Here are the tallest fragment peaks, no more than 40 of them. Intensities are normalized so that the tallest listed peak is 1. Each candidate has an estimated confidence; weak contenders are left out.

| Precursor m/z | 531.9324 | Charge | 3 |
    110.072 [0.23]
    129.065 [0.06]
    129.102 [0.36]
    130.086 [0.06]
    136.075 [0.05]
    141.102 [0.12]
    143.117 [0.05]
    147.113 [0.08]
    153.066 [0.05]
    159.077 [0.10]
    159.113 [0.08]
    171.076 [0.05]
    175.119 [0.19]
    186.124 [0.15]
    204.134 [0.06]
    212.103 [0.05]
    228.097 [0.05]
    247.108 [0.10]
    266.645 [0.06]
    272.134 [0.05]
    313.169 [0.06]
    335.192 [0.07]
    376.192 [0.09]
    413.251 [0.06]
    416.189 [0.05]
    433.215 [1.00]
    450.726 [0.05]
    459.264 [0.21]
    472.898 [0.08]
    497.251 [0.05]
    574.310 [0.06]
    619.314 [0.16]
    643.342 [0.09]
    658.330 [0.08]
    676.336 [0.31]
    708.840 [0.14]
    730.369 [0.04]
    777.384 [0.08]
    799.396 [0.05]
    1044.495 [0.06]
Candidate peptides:
  (cam)-KVQTESSTGSVGSNR (confidence 0.60)
  K(cam)VQTESSTGSVGSNR (confidence 0.25)
Same sequence; the site is what is uncertain.
What each peak is under the best match:
ion	m/z
y1	175.119
y3	376.192
y4	433.215
y5(2+)	266.645
y6	619.314
y7	676.336
y8	777.384
b1	186.124
b3	413.251
b5	643.342
b6	730.369
y2-NH3	272.134
y4-NH3	416.189
y7-H2O	658.330
b5-H2O(2+)	313.169
b7-H2O	799.396
b8-H2O(2+)	450.726
b10-H2O	1044.495
int. TG	159.077

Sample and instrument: The sample was taken from Homo sapiens. Flag immunoprecipitation from 293T cells overexpressing Flag-EV or Flag-CaMKK2; SDS-PAGE separation, in-gel digestion, peptide extraction; LC-MS/MS on Q Exactive; Proteome Discoverer 2.1. Sample conditions: strain: HEK293T; material: cells; genotype: overexpression of Flag-CaMKK2; treatment: pull-down with bait Flag-CaMKK2; extract: anti-Flag immunoprecipitate. Protease for the digest: trypsin. Recorded with HCD fragmentation (instrument: Q Exactive).